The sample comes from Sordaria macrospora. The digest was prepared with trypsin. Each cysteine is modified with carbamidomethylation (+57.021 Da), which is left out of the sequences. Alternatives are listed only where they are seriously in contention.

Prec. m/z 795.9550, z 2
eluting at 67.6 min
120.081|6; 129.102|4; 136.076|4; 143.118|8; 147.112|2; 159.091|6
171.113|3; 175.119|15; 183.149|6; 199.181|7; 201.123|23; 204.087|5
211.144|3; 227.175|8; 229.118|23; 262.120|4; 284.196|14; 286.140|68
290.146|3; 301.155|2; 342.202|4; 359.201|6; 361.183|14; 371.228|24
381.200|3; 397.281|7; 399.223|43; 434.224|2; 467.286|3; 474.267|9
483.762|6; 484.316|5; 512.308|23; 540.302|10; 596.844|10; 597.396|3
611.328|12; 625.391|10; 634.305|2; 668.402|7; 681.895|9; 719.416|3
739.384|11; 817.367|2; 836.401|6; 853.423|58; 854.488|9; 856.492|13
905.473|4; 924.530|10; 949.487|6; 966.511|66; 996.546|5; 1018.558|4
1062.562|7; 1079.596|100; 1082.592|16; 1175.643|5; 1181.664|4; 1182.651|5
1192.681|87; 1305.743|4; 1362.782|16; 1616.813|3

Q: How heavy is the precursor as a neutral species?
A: The m/z less the proton mass (1.00728), all multiplied by 2, is 1589.895 Da.

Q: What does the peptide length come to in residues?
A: 14 residues long.

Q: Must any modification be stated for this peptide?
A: Nope.

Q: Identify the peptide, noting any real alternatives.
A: DIGIILINQHIADR
How sure: confident, 99%
Alternatives: nothing close

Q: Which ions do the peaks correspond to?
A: 143.118 [int(IG-28)] | 171.113 [int(IG)] | 175.119 [y1] | 199.181 [int(II-28)] | 201.123 [a2] | 227.175 [int(II)] | 229.118 [b2] | 284.196 [int(IGI)] | 286.140 [b3] | 290.146 [y2] | 361.183 [y3] | 371.228 [a4] | 397.281 [int(IGII)] | 399.223 [b4] | 474.267 [y4] | 483.762 [y8(2+)] | 484.316 [a5] | 512.308 [b5] | 540.302 [y9(2+)] | 596.844 [y10(2+)] | 597.396 [a6] | 611.328 [y5] | 625.391 [b6] | 681.895 [y12(2+)] | 739.384 [y6] | 836.401 [y7-17] | 853.423 [y7] | 949.487 [y8-17] | 966.511 [y8] | 1062.562 [y9-17] | 1079.596 [y9] | 1175.643 [y10-17] | 1192.681 [y10] | 1362.782 [y12]
Looks chimeric with: GFGFVSAAGGAPVLPSR (2+, m/z 795.43): 262.120 [b3] | 359.201 [y3] | 924.530 [y10] | 1082.592 [y12] | 1181.664 [y13]